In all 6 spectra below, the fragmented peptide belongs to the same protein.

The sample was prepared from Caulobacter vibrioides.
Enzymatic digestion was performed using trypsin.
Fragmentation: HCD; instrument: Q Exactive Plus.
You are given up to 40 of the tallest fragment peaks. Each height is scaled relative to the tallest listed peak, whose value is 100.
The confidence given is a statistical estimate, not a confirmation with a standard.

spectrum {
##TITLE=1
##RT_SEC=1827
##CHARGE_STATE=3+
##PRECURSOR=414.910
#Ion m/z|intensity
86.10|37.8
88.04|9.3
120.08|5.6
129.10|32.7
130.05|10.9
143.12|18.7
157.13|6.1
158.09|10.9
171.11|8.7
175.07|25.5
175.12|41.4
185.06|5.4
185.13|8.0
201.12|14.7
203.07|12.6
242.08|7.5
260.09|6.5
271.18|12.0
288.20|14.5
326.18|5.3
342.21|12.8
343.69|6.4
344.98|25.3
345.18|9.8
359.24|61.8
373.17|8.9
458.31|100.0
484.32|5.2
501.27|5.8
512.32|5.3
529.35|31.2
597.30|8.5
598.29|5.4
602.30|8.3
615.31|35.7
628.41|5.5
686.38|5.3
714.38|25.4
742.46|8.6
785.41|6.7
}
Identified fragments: imm(L/I) at 86.10, a1 at 88.04, internal GI-CO at 143.12, internal AL-CO at 157.13, y1-NH3 at 158.09, internal GI at 171.11, a2 at 175.07, y1 at 175.12, b2-H2O at 185.06, internal AL at 185.13, b2 at 203.07, b3-H2O at 242.08, b3 at 260.09, y2-NH3 at 271.18, y2 at 288.20, y3-NH3 at 342.21, a4 at 345.18, y3 at 359.24, b4 at 373.17, y4 at 458.31, b5 at 501.27, y5-NH3 at 512.32, y5 at 529.35, b6-H2O at 597.30, b6 at 615.31, y6 at 628.41, a7 at 686.38, b7 at 714.38, y7 at 742.46, b8 at 785.41
Proposed peptides:
* DSGIKNVAVALR	near certain

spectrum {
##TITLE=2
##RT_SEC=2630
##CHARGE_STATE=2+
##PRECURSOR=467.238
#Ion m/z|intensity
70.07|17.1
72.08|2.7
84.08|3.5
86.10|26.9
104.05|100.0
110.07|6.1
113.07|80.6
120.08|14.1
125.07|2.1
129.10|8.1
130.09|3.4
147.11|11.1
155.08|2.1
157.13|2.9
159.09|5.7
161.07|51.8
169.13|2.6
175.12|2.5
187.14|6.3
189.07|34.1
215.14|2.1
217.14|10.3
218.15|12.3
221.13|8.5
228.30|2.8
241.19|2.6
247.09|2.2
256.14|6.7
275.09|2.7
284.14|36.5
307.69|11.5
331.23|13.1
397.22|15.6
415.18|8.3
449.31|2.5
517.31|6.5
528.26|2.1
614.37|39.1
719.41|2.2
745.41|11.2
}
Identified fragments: imm(P) at 70.07, imm(K-NH3) at 84.08, imm(L/I) at 86.10, imm(M) at 104.05, y1-H2O at 129.10, y1-NH3 at 130.09, y1 at 147.11, imm(W) at 159.09, a2 at 161.07, b2 at 189.07, y2 at 218.15, internal PW-CO at 256.14, internal PW at 284.14, y5(2+) at 307.69, y3 at 331.23, internal PWI at 397.22, internal MPW at 415.18, y4 at 517.31, y5 at 614.37, y6 at 745.41
Proposed peptides:
* GMMPWIAK	near certain

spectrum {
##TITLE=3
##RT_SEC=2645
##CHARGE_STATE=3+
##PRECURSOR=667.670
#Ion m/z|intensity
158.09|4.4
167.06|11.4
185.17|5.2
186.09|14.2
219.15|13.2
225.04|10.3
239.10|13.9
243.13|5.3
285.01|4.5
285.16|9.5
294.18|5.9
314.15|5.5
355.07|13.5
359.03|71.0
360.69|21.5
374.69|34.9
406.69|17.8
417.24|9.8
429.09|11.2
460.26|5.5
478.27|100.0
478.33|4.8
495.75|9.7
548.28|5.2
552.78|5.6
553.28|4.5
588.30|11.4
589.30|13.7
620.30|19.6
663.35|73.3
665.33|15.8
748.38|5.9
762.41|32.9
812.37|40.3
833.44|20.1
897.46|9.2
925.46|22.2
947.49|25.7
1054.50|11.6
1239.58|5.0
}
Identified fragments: internal NA-CO at 158.09, internal NA at 186.09, a2 at 219.15, internal LE at 243.13, internal NAV at 285.16, y2 at 294.18, b6(2+) at 406.69, y4-H2O at 460.26, y4 at 478.27, y5-NH3 at 589.30, b10(2+) at 620.30, y6 at 663.35, b5 at 665.33, b6-CH4SO at 748.38, y7 at 762.41, b6 at 812.37, a7 at 897.46, b7 at 925.46, y9 at 947.49, b8 at 1054.50, b10 at 1239.58
Proposed peptides:
* FVRDFM[+15.9949]LENAVGQPSFK	near certain

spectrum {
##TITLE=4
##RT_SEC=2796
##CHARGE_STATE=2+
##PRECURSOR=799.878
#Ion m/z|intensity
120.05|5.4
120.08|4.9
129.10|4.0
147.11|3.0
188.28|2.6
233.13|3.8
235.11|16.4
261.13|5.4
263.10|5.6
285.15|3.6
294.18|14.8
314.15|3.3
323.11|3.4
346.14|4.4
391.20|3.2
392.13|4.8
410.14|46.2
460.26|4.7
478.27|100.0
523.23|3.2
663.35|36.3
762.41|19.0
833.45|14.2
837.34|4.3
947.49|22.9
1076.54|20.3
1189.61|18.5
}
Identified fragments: imm(F) at 120.08, y1-H2O at 129.10, y1 at 147.11, internal M[+15.9949]L-CO at 233.13, a2 at 235.11, internal M[+15.9949]L at 261.13, b2 at 263.10, internal NAV at 285.15, y2 at 294.18, b3-CH4SO at 346.14, b3-H2O at 392.13, b3 at 410.14, y4-H2O at 460.26, y4 at 478.27, b4 at 523.23, y6 at 663.35, y7 at 762.41, y8 at 833.45, b7 at 837.34, y9 at 947.49, y10 at 1076.54, y11 at 1189.61
Proposed peptides:
* DFM[+15.9949]LENAVGQPSFK	near certain

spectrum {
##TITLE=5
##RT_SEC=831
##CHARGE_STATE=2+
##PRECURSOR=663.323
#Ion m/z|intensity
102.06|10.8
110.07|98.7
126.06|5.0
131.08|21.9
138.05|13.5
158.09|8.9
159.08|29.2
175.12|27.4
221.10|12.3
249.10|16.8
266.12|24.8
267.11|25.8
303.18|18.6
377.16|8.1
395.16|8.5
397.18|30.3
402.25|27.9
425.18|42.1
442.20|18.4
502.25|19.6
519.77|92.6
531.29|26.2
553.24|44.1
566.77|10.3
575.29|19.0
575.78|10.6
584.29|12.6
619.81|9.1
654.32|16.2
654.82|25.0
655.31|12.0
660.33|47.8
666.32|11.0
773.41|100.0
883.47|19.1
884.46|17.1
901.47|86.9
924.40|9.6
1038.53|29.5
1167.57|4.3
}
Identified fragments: imm(E) at 102.06, imm(H) at 110.07, a2 at 131.08, y1-NH3 at 158.09, b2 at 159.08, y1 at 175.12, internal EH-H2O at 249.10, internal HQ at 266.12, internal EH at 267.11, y3 at 303.18, internal EHQ-H2O at 377.16, internal EHQ at 395.16, a4 at 397.18, y4 at 402.25, b4 at 425.18, y9(2+) at 519.77, y5 at 531.29, b5 at 553.24, y10-H2O(2+) at 575.29, y10-NH3(2+) at 575.78, y10(2+) at 584.29, y11(2+) at 619.81, precursor-H2O(2+) at 654.32, precursor-NH3(2+) at 654.82, y6 at 660.33, b6 at 666.32, y7 at 773.41, y8-H2O at 883.47, y8-NH3 at 884.46, y8 at 901.47, b8 at 924.40, y9 at 1038.53, y10 at 1167.57
Proposed peptides:
* SAEHQIEEVGAR	near certain

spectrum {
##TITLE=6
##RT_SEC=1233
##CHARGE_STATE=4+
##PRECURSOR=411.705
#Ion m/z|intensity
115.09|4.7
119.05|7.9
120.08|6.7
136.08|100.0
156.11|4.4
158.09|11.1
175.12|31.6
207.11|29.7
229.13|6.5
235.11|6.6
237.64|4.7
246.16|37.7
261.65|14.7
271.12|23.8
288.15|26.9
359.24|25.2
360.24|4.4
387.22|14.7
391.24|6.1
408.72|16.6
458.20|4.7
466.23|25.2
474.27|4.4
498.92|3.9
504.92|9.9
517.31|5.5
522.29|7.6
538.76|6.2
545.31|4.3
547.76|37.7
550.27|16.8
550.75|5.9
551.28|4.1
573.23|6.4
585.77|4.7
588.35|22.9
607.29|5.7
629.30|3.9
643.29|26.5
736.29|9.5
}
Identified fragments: imm(Y) at 136.08, y1-NH3 at 158.09, y1 at 175.12, y2-NH3 at 229.13, y2 at 246.16, b2-NH3 at 271.12, b2 at 288.15, y3 at 359.24, b3 at 387.22, y7(2+) at 408.72, internal DRDA at 458.20, y8(2+) at 466.23, y4 at 474.27, y12(3+) at 504.92, y9-H2O(2+) at 538.76, y5 at 545.31, y9(2+) at 547.76, b9(2+) at 585.77, y10(2+) at 629.30, b10(2+) at 643.29
Proposed peptides:
* MRVYYDRDADLAR	near certain

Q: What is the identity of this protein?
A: Ketol-acid reductoisomerase (NADP(+)) (ilvC, B8GXW2).

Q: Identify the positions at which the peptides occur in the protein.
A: MRVYYDRDADLAR (1-13), DSGIKNVAVALR (37-48), FVRDFMLENAVGQPSFK (287-303), DFMLENAVGQPSFK (290-303), SAEHQIEEVGAR (309-320), GMMPWIAK (323-330).

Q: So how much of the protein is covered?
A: Of the 339 residues in the protein, the peptides cover 62, or 18%.